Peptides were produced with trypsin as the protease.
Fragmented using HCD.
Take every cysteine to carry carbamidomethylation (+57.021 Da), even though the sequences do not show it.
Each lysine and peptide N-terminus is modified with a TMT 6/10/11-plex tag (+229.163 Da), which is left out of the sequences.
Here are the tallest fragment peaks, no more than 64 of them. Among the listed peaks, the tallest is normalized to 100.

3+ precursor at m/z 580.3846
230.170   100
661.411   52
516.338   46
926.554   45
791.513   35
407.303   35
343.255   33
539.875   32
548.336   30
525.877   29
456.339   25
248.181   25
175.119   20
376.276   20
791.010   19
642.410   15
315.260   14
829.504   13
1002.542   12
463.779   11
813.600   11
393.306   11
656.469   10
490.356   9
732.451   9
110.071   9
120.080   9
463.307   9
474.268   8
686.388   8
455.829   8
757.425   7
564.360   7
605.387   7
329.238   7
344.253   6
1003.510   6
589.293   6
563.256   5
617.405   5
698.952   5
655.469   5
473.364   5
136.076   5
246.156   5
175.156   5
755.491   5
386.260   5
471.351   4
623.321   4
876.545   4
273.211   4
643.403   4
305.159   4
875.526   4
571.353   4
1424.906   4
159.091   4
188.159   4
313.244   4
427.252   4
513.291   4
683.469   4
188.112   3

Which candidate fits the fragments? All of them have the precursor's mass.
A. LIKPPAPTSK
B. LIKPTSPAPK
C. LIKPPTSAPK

LIKPPAPTSK, listed as A. Matched b and y ions by option: 16 for A, 11 for B and 12 for C.

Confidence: 99%
Fragment assignments: 230.170 [tag ion]; 315.260 [a1]; 343.255 [b1]; 376.276 [y1]; 407.303 [b3++]; 455.829 [b4++]; 456.339 [b2]; 463.307 [y2]; 463.779 [y7++]; 471.351 [internal IK]; 539.875 [b6++]; 564.360 [y3]; 642.410 [y8++]; 643.403 [y4-H2O]; 661.411 [y4]; 698.952 [y9++]; 732.451 [y5]; 813.600 [b3]; 829.504 [y6]; 926.554 [y7]